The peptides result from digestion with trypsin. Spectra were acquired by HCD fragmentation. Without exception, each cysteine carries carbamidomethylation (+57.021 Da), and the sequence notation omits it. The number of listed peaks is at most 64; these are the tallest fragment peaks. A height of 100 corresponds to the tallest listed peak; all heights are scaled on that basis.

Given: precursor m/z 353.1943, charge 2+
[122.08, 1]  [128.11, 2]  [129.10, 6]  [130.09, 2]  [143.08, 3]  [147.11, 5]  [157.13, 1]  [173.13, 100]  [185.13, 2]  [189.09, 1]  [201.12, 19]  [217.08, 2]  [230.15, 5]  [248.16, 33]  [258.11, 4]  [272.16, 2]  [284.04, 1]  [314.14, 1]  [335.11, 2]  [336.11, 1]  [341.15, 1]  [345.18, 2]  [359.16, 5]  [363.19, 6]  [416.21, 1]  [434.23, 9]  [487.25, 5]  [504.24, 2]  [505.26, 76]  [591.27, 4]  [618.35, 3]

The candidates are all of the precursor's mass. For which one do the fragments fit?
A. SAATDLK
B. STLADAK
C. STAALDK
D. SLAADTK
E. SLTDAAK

D. Counting the matched b and y ions gives 2 for A, 3 for B, 3 for C, 8 for D and 4 for E.

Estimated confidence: 0.99
Fragment annotation: 129.10 (y1-H2O), 130.09 (y1-NH3), 143.08 (int(AA)), 147.11 (y1), 157.13 (int(LA-CO)), 173.13 (a2), 185.13 (int(LA)), 189.09 (int(DT-CO)), 201.12 (b2), 217.08 (int(DT)), 230.15 (y2-H2O), 248.16 (y2), 258.11 (int(AAD)), 272.16 (b3), 345.18 (y3-H2O), 359.16 (int(AADT)), 363.19 (y3), 416.21 (y4-H2O), 434.23 (y4), 487.25 (y5-H2O), 505.26 (y5), 618.35 (y6)